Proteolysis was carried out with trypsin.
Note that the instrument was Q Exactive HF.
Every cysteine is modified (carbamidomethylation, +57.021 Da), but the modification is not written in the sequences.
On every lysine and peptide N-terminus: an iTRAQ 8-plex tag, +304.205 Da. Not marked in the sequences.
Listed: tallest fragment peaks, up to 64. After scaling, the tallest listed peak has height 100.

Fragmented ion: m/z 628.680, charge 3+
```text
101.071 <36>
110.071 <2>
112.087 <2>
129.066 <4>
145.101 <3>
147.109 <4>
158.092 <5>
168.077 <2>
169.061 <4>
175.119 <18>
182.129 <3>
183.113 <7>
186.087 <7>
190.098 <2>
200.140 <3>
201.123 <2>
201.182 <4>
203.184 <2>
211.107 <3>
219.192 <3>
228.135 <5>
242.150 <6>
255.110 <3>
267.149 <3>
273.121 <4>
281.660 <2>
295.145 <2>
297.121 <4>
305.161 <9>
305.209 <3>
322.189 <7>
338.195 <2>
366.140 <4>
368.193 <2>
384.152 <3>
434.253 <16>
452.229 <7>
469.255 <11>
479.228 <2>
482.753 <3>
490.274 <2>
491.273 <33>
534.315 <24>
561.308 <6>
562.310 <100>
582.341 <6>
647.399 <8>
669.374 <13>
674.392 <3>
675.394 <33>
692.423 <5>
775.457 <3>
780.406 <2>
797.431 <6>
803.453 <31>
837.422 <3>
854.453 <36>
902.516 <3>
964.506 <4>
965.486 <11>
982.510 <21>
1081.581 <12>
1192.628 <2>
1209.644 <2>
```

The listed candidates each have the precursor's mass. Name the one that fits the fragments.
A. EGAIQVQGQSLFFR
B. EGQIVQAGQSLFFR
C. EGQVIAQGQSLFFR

Candidate A.

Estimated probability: 99%
Interpreted peaks: 175.119 (y1); 322.189 (y2); 469.255 (y3); 582.341 (y4); 669.374 (y5); 797.431 (y6); 854.453 (y7); 982.510 (y8); 1081.581 (y9); 1209.644 (y10); 434.253 (b1); 491.273 (b2); 562.310 (b3); 675.394 (b4); 803.453 (b5); 902.516 (b6); 158.092 (y1-NH3); 305.161 (y2-NH3); 452.229 (y3-NH3); 780.406 (y6-NH3); 837.422 (y7-NH3); 964.506 (y8-H2O); 965.486 (y8-NH3); 482.753 (y8-H2O++); 1192.628 (y10-NH3); 534.315 (a3); 647.399 (a4); 775.457 (a5); 129.066 (int(GA)); 183.113 (int(SL-H2O)); 186.087 (int(QG)); 200.140 (int(QV-CO)); 201.123 (int(SL)); 228.135 (int(QV)); 242.150 (int(IQ)); 255.110 (int(GQS-H2O)); 267.149 (int(FF-CO)); 273.121 (int(GQS)); 295.145 (int(FF)); 101.071 (Imm-Q); 112.087 (Imm-R-NH3)